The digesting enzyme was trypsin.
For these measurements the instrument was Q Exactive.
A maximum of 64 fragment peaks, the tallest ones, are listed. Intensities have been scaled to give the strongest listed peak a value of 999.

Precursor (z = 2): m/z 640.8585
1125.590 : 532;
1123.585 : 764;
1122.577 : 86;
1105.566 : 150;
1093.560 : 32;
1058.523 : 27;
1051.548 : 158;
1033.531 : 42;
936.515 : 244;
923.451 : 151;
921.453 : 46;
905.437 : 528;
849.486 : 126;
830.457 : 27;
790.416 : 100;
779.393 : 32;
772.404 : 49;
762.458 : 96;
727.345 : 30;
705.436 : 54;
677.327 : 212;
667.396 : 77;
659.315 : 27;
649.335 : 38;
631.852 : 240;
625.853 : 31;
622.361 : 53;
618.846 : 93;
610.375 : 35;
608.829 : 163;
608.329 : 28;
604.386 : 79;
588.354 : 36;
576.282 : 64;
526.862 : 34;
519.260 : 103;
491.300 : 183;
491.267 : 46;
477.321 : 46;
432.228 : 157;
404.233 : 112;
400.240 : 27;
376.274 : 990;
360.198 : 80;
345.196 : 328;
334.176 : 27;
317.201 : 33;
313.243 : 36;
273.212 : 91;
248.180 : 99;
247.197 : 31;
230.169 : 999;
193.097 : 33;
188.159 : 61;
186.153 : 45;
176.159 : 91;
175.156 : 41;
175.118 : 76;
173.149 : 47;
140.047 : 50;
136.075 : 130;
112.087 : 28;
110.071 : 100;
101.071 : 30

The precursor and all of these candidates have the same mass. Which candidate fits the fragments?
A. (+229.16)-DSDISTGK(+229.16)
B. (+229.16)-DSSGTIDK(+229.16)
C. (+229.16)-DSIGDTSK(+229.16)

(B)
b and y ions matched: 6 for A, 14 for B and 6 for C.

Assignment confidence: 99%
Annotation: y1 at 376.274; y2 at 491.300; y3 at 604.386; y4 at 705.436; y5 at 762.458; y6 at 849.486; y7 at 936.515; b1 at 345.196; b2 at 432.228; b3 at 519.260; b4 at 576.282; b5 at 677.327; b6 at 790.416; b7 at 905.437; b5-H2O at 659.315; b6-H2O at 772.404; a1 at 317.201; a2 at 404.233; a3 at 491.267; a5 at 649.335; p-H2O(2+) at 631.852; cleaved tag at 230.169